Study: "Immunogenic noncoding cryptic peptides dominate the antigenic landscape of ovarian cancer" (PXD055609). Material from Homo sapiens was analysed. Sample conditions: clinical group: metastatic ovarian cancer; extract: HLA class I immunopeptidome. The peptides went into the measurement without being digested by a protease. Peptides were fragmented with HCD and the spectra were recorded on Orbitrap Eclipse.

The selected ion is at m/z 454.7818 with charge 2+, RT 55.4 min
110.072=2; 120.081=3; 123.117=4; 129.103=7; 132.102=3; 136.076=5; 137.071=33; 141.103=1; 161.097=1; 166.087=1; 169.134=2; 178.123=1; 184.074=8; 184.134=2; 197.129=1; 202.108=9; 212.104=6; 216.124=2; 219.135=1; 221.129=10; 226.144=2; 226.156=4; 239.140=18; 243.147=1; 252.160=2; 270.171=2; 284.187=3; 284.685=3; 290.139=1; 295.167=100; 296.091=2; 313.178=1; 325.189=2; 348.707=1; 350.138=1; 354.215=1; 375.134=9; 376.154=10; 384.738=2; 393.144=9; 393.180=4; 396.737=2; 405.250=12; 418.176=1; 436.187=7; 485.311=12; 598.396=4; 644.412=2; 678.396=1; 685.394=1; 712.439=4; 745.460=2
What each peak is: 132.10: y1+; 169.13: a2+; 197.13: b2+; 396.74: y8-NH3++; 405.25: y8++; 485.31: y5+; 598.40: y6+; 712.44: y7+
Candidate sequences:
  VPNLPKGAL: 0.90
Mods: none; Monoisotopic mass: 907.5491 Da; Precursor mass error: -0.1 ppm; Explained intensity: 12%; Backbone bonds with an ion: 5 of 8; Measured neutral mass: 907.549 Da; Order taken from the database: P5-A8